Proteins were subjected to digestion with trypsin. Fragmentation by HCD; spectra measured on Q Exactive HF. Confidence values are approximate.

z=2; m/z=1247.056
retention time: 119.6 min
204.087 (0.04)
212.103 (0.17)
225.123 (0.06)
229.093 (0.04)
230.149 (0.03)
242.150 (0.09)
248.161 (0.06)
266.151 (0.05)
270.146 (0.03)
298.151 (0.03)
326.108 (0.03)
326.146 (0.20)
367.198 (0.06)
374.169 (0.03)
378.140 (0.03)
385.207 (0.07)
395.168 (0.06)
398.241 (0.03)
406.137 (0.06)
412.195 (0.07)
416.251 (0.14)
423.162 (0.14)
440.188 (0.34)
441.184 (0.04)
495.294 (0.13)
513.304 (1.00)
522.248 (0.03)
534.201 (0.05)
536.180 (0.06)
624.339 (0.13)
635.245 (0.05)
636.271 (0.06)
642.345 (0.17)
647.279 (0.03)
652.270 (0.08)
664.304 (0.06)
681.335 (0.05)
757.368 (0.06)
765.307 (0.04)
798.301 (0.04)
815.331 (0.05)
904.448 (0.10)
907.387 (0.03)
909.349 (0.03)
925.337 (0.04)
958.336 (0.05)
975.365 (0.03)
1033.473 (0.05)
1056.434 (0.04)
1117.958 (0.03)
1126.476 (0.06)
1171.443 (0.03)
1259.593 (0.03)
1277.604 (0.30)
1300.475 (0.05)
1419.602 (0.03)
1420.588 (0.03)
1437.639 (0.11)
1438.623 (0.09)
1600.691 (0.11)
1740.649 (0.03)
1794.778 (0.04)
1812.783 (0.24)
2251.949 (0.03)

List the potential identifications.
IQPNNNPDYC(cam)PFEFDEPPATK, confident, 99%

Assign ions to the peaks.
* 212.103 = int. PN
* 225.123 = b2-NH3
* 229.093 = int. NN
* 230.149 = y2-H2O
* 242.150 = b2
* 248.161 = y2
* 266.151 = int. PPA
* 270.146 = int. PAT
* 326.146 = int. PNN
* 367.198 = int. PPAT
* 374.169 = int. PFE
* 398.241 = y4-H2O
* 416.251 = y4
* 440.188 = int. PNNN
* 495.294 = y5-H2O
* 513.304 = y5
* 534.201 = int. C(cam)PFE
* 536.180 = int. PDYC(cam)
* 624.339 = y6-H2O
* 636.271 = int. PFEFD
* 642.345 = y6
* 652.270 = int. PNNNPD
* 664.304 = b6-NH3
* 681.335 = b6
* 757.368 = y7
* 765.307 = int. PFEFDE
* 904.448 = y8
* 1033.473 = y9
* 1117.958 = y19-NH3++
* 1126.476 = y19++
* 1259.593 = y11-H2O
* 1277.604 = y11
* 1437.639 = y12
* 1600.691 = y13
* 1794.778 = y15-H2O
* 1812.783 = y15
* 2251.949 = y19

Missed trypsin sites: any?
None.

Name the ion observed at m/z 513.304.
mz=513.304; ion=y5; description=the last 5 residues (PPATK), charge 1+

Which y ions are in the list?
y2, y4, y5, y6, y7, y8, y9, y11, y12, y13, y15 and y19.

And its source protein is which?
Beta-hexosaminidase A (hex-1, Q22492, Caenorhabditis elegans), residues 532 to 552.